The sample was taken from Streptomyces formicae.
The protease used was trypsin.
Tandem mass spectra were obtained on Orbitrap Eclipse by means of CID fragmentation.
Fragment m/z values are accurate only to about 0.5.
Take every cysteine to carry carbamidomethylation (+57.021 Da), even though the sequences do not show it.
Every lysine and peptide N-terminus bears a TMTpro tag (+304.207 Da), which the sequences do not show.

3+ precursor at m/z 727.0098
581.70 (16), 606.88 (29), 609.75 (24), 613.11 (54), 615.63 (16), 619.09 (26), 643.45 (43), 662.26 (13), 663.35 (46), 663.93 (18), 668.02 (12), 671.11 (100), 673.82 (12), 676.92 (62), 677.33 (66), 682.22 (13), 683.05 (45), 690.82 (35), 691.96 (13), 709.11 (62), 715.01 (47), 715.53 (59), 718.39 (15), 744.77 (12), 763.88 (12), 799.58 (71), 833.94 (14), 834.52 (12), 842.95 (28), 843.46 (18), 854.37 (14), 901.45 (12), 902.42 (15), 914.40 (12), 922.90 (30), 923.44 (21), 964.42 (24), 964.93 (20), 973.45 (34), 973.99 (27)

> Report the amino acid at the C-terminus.
N, that is, asparagine.

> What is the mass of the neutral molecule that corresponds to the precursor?
Neutral mass: 2178.008 Da; formula: (m/z − 1.00728) × 3.

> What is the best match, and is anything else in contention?
YDAANHHVISNASCTTN (0.99)

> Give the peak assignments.
606.88  b8(2+)
663.35  b9(2+)
671.11  y12(2+)
799.58  b12(2+)
842.95  b13(2+)
854.37  y8
922.90  b14(2+)
973.45  b15(2+)

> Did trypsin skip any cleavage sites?
No.

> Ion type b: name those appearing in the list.
b8, b9, b12, b13, b14 and b15.

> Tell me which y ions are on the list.
y8 and y12.

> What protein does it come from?
NAD-dependent glyceraldehyde-3-phosphate dehydrogenase (KY5_1871c, A0A291Q5A1), residues 140 to 156.